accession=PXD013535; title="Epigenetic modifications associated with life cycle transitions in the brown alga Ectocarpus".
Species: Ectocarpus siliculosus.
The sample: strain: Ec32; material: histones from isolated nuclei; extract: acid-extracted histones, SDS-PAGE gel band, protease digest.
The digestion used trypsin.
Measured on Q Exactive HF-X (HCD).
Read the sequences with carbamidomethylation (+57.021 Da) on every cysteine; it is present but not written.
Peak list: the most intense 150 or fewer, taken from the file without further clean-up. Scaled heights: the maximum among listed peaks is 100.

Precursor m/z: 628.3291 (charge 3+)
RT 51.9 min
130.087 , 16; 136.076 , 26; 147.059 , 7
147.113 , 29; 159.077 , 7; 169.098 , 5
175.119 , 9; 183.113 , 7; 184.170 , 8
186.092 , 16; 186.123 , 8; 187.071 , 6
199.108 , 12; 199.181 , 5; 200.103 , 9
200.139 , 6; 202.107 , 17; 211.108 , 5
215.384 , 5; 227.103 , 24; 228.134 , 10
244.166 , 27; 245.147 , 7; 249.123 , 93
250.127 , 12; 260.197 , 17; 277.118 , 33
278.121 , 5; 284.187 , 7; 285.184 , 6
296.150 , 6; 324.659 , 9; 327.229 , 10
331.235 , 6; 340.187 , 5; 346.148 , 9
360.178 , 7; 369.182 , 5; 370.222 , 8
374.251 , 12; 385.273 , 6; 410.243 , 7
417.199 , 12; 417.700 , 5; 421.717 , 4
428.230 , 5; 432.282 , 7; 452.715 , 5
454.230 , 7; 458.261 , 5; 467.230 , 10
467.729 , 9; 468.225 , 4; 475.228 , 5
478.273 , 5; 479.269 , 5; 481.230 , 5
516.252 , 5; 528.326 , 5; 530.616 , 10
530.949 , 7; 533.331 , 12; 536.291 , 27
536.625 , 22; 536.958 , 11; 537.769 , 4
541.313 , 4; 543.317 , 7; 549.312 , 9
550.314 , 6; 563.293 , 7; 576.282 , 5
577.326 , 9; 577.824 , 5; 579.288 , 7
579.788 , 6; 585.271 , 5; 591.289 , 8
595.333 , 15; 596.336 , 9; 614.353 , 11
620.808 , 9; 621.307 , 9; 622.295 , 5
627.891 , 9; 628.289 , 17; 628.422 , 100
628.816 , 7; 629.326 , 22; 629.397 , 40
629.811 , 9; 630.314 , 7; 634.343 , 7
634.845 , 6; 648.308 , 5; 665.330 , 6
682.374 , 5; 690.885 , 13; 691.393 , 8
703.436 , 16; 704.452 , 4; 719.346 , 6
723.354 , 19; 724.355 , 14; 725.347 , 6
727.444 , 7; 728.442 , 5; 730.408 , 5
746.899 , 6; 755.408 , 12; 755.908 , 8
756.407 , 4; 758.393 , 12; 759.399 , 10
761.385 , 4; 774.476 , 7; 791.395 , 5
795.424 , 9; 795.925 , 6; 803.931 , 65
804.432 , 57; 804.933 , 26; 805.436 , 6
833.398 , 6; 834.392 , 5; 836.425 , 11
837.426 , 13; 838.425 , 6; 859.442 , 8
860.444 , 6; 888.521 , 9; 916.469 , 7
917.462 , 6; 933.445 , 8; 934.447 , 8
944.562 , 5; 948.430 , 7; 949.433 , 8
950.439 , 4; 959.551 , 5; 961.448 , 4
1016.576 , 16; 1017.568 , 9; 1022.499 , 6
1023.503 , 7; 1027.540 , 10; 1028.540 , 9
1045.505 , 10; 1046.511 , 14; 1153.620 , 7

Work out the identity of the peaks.
mz,ion
147.113,y1
260.197,y2
331.235,y3
432.282,y4
533.331,y5
703.436,y7
774.476,y8
888.521,y9
959.551,y10
1016.576,y11
1153.620,y12
577.326,y12(2+)
634.343,y13(2+)
690.885,y14(2+)
755.408,y15(2+)
803.931,y16(2+)
536.291,y16(3+)
277.118,b2
130.087,y1-NH3
682.374,y14-NH3(2+)
746.899,y15-NH3(2+)
795.424,y16-NH3(2+)
859.442,y17-H2O(2+)
249.123,a2
340.187,int(PEI)
454.230,int(PEIN)
591.289,int(PEINH)
648.308,int(PEINHG)
250.127,a2 iso1
278.121,b2 iso1
536.625,y16(3+) iso1
536.958,y16(3+) iso2
577.824,y12(2+) iso1
634.845,y13(2+) iso1
691.393,y14(2+) iso1
755.908,y15(2+) iso1
756.407,y15(2+) iso2
795.925,y16-NH3(2+) iso1
804.432,y16(2+) iso1
804.933,y16(2+) iso2
805.436,y16(2+) iso3

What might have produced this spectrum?
FEPEINHGANAGLTTALK, 0.99